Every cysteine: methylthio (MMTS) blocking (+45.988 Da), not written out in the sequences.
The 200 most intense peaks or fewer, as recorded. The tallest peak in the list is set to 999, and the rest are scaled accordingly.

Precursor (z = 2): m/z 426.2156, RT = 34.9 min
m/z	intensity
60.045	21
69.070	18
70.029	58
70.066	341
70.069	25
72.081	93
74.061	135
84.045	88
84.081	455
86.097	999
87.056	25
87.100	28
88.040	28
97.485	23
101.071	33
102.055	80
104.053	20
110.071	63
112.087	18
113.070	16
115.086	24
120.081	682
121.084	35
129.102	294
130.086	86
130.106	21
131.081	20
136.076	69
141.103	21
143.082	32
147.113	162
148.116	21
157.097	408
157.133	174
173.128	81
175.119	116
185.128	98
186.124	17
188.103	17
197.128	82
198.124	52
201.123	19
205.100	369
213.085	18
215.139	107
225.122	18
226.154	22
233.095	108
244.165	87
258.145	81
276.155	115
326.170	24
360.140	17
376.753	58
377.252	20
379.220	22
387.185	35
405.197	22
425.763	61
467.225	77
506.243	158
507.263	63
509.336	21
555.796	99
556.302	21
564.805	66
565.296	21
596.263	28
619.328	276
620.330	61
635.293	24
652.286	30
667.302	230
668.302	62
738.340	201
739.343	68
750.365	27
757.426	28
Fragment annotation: y_1+ = 147.113 | y_2+ = 276.155 | y_3+ = 405.197 | y_4+ = 506.243 | y_5+ = 619.328 | y_6+ = 750.365 | b_2+ = 233.095 | y_1-H2O+ = 129.102 | y_1-NH3+ = 130.086 | y_2-H2O+ = 258.145 | y_3-H2O+ = 387.185 | a_1+ = 74.061 | a_2+ = 205.100 | internal TEE = 360.140 | imm. E-H2O = 84.045 | imm. K-NH3 = 84.081 | imm. L/I = 86.097 | imm. E = 102.055 | imm. M = 104.053 | imm. L/I iso1 = 87.100 | y_1-H2O+ iso1 = 130.106 | y_1+ iso1 = 148.116 | y_5+ iso1 = 620.330
First choice: TMITEEK
Match probability: 90%
PTMs: none | Monoisotopic mass: 850.4106 Da | Matched intensity: 47% | Cleavages seen: 6 of 6 | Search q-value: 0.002 | Organism: Saccharomyces cerevisiae | Stretches of unproven order: none

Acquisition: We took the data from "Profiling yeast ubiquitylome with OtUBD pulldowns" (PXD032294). The origin of the sample is Saccharomyces cerevisiae. The sample: material: whole cell lysate, affinity pulldown eluate; medium: YPD; time: mid-exponential phase. Enzyme used for proteolysis: trypsin. Data acquired on Q Exactive.